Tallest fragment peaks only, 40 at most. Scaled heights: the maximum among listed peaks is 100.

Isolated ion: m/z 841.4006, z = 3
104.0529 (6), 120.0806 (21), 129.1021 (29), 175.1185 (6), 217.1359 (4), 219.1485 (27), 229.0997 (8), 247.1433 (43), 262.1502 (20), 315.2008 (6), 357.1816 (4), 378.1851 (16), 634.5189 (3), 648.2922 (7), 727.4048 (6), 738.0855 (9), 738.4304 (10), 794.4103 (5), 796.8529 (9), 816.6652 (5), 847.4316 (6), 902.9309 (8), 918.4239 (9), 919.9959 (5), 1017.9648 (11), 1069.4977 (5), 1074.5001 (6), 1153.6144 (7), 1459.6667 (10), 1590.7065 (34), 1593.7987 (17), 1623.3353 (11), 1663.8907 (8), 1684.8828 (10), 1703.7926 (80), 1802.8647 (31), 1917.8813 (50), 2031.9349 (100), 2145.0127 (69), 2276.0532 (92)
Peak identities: 175.1185 y1+ +R | 262.1502 y2+ +S | 1459.6667 y13+ | 1590.7065 y14+ +M | 1703.7926 y15+ +L | 1802.8647 y16+ +V | 1917.8813 y17+ +D | 2031.9349 y18+ +N | 2145.0127 y19+ +L | 2276.0532 y20+ +M | 247.1433 b2+ +VF | 378.1851 b3+ +M | 219.1485 a2+ | 104.0529 imm M | 120.0806 imm F
Putative peptide: VFMLNDVLMC[Carbamidomethyl]ATVSSRPSHDSR (very likely, 90%)
Chemical formula: C105H172N32O34S3; Mass error: -3.0 ppm; Share of listed intensity explained: 75%; Bonds covered: 10 of 21; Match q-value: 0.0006; Protein: Rho guanine nucleotide exchange factor 10 (ARHGEF10, O15013); Location: 666-687; Species: Homo sapiens; Order not shown by the fragments: V1-F2, C10-D20

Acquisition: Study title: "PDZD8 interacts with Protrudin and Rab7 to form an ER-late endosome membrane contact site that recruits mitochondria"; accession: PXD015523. organism=Homo sapiens. Conditions of this sample: strain: HCT116; material: cells; treatment: DSP crosslinking; extract: immunoprecipitation, on-bead tryptic digest. Peptides were generated by digestion with trypsin. The instrument used was Q Exactive Plus. These are deconvoluted peaks, so an ion of higher charge, the precursor included, can appear at its 1+ m/z.